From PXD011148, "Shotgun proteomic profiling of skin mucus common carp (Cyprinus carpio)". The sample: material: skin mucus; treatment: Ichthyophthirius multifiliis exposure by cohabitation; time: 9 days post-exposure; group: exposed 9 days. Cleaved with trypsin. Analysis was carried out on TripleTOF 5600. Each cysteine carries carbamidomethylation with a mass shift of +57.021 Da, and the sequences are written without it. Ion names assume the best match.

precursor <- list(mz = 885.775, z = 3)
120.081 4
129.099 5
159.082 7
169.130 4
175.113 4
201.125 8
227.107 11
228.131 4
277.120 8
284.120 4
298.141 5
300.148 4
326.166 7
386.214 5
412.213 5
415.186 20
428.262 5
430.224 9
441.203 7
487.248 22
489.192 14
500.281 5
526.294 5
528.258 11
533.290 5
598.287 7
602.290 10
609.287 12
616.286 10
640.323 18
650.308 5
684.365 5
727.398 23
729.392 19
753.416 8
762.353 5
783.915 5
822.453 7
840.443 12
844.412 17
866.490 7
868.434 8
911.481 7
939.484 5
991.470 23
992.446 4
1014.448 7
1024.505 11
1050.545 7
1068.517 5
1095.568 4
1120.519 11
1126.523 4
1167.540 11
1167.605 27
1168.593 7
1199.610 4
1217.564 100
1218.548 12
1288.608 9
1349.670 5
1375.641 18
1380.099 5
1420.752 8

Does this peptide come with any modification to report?
No.

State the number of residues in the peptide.
Residue count: 25.

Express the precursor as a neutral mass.
M = (m/z − 1.00728) × 3 = 2654.303 Da.

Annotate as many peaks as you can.
120.081 [imm(F)]; 201.125 [int. IS]; 277.120 [int. EF]; 298.141 [int. APE]; 412.213 [y4-H2O]; 415.186 [b4]; 430.224 [y4]; 487.248 [y5]; 528.258 [b5]; 598.287 [y6-H2O]; 609.287 [y11++]; 616.286 [y6]; 684.365 [b13++]; 727.398 [b7]; 729.392 [y7]; 844.412 [y8]; 911.481 [a9]; 939.484 [b9]; 991.470 [y9]; 1120.519 [y10]; 1167.605 [b11]; 1217.564 [y11]; 1288.608 [y12]; 1349.670 [b13-H2O]; 1375.641 [y13]; 1420.752 [b14-H2O]

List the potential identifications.
ADIDIKAPDLDISAPEFDIEGPEGK
Assignment confidence: almost certain
Alternative assignments: none

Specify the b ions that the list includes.
b4, b5, b7, b9, b11 and b13.

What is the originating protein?
LOW QUALITY PROTEIN: neuroblast differentiation-associated protein AHNAK-like (LOC109077176, A0A9R0ADB4), residues 3122 to 3146 (shared; other genes: 2).